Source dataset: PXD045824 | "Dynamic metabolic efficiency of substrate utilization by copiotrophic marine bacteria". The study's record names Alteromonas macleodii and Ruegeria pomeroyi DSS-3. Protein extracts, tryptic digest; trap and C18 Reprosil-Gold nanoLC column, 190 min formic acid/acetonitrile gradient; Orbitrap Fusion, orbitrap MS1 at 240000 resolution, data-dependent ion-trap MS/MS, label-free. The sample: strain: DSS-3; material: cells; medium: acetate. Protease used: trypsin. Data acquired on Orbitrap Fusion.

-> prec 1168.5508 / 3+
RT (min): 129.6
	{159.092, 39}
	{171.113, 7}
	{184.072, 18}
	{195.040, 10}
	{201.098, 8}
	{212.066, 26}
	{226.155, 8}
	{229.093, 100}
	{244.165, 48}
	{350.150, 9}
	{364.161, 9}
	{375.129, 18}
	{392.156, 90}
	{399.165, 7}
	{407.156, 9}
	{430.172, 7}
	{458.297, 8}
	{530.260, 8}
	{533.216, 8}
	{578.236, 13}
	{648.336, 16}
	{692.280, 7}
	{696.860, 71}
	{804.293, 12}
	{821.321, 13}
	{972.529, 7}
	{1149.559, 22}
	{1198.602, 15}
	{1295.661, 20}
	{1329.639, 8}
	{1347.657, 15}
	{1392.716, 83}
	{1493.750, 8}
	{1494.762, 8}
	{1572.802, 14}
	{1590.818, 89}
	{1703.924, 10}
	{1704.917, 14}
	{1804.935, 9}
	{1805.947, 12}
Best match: NNYWNEYADTLEWTLPTPPPEHTFETLPK
Confidence: firm, 99%
Close rivals: -
Modifications: none
Elemental formula: C163H227N37O50
Intensity explained: 86%
Measured neutral mass: 3502.631 Da
Fragment ions:
244.165	y2
458.297	y4
1198.602	y10
1295.661	y11
648.336	y11²⁺
1392.716	y12
696.860	y12²⁺
1493.750	y13
1590.818	y14
1804.935	y16
229.093	b2
392.156	b3
578.236	b4
692.280	b5
821.321	b6
226.155	y2-H2O
1572.802	y14-H2O
212.066	b2-NH3
375.129	b3-NH3
804.293	b6-NH3
201.098	a2
364.161	a3
350.150	internal YW
407.156	internal NEY
430.172	internal WNE
530.260	internal TLEW
159.092	Imm-W
1494.762	y13 M+1
1805.947	y16 M+1